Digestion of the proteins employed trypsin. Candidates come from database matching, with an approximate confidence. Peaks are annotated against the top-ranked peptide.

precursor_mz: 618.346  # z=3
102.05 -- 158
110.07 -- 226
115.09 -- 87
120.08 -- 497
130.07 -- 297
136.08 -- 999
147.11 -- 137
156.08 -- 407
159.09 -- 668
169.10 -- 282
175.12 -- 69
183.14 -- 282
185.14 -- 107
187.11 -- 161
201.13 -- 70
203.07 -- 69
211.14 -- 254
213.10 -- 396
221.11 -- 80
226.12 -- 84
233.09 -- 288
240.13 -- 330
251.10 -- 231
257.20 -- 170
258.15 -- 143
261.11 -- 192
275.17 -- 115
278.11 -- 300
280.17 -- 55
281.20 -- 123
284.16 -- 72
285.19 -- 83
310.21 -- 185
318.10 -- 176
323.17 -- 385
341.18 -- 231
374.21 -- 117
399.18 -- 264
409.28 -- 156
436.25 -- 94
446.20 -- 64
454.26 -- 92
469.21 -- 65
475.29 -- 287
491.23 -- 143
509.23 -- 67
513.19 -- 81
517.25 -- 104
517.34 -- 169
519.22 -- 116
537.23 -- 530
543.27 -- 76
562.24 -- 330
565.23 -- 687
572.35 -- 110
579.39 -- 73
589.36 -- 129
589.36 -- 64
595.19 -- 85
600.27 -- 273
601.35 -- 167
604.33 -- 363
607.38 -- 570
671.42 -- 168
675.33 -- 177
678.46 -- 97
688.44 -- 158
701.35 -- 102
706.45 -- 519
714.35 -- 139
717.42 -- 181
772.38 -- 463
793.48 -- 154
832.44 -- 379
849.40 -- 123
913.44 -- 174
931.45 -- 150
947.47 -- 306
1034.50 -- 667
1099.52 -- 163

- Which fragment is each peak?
  y1 +K	147.11
y2 +Q	275.17
y4 +SI	475.29
y5 +E	604.33
y6 +L	717.42
y7 +D	832.44
y8 +D	947.47
y9 +S	1034.50
b3 +VPS	284.16
b6 +IPL	607.38
b7 +V	706.45
y2-NH3	258.15
b7-H2O	688.44
a6	579.39
a7	678.46
int. PLV	310.21
imm. E	102.05

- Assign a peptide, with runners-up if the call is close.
  VPSIPLVLSDDLESIQK
Confidence: 0.99

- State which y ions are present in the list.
  y1, y2, y4, y5, y6, y7, y8 and y9.

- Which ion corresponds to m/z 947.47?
  The ion y8 accounts for m/z 947.47: the last 8 residues (DDLESIQK), charge 1+.

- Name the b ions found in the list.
  b3, b6 and b7.

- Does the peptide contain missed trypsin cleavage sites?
  No missed cleavages.